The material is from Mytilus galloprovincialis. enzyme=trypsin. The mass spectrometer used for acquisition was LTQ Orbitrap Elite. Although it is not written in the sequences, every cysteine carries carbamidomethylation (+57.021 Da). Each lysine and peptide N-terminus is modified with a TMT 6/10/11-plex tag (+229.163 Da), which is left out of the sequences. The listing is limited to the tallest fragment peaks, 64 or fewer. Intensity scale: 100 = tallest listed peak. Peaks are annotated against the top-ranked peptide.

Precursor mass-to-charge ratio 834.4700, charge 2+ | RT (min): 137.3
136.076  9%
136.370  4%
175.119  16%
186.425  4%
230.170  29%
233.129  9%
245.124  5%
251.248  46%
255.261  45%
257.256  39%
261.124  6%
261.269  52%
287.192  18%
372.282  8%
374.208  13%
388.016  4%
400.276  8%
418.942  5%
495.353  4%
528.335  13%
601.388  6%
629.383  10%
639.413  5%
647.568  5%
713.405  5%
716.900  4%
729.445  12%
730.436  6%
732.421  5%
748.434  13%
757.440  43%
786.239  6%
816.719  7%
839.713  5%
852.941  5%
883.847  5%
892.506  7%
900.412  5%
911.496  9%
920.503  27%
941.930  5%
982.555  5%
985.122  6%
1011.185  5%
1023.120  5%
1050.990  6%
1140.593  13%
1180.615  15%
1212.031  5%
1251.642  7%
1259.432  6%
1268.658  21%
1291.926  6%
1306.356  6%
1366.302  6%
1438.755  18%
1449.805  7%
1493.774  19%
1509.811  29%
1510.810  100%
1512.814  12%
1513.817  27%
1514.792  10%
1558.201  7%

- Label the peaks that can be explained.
  175.119: y(1) +R, 748.434: y(6), 911.496: y(7) +Y, 1268.658: y(10) +QTQ, 287.192: b(1) +G, 400.276: b(2) +L, 528.335: b(3) +Q, 629.383: b(4) +T, 757.440: b(5) +Q, 920.503: b(6) +Y, 1180.615: b(8) +PY, 245.124: y(2)-NH3, 1251.642: y(10)-NH3, 372.282: a(2), 601.388: a(4), 729.445: a(5), 892.506: a(6), 374.208: int(PYL), 136.076: immonium Y, 230.170: cleaved tag

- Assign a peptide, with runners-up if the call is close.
  - GLQTQYPYLLSR (confidence 99%)

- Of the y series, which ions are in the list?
  y1, y6, y7 and y10.

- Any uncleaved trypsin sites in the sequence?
  No.

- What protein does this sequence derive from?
  (S)-3-amino-2-methylpropionate transaminase (MGAL_10B036680, A0A8B6DME3), residues 858 to 869.